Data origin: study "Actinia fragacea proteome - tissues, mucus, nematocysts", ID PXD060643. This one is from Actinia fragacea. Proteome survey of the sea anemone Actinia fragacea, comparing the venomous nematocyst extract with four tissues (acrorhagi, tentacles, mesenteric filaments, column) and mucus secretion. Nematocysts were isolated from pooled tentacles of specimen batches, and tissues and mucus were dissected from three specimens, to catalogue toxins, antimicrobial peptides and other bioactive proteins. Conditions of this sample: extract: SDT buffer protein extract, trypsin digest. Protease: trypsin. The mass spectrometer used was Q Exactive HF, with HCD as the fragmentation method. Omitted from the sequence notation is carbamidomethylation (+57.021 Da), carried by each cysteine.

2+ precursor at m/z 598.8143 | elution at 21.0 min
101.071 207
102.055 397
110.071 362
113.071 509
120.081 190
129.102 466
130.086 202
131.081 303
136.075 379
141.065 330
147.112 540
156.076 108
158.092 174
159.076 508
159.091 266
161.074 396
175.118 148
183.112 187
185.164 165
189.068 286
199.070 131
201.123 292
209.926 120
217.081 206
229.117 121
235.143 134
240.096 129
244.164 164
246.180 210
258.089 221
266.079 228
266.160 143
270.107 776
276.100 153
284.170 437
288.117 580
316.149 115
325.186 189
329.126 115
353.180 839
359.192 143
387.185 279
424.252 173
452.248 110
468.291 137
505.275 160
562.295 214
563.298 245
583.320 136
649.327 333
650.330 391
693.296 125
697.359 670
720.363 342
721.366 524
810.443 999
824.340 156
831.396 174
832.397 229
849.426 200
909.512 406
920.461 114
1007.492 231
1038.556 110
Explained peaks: y1 +K at 147.112, y2 +H at 284.170, y4 +AL at 468.291, y5 +D at 583.320, y6 +N at 697.359, y7 +I at 810.443, y8 +V at 909.512, y9 +E at 1038.556, y10(2+) +S at 563.298, b2 +AS at 159.076, b3 +E at 288.117, b4 +V at 387.185, y1-H2O at 129.102, y1-NH3 at 130.086, y2-H2O at 266.160, b2-H2O at 141.065, b3-H2O at 270.107, a2 at 131.081, a4 at 359.192, internal SEV at 316.149, imm E at 102.055, imm H at 110.071
Top hit: ASEVINDALHK (99%)
Formula: C51H85N15O18
Theoretical neutral mass: 1195.6197 Da
Share of listed intensity explained: 46%
Bonds covered: 9 of 10
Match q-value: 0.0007
From protein: Inositol-1-monophosphatase (LOC116296610, A0A6P8I709)
Position in protein: 19-29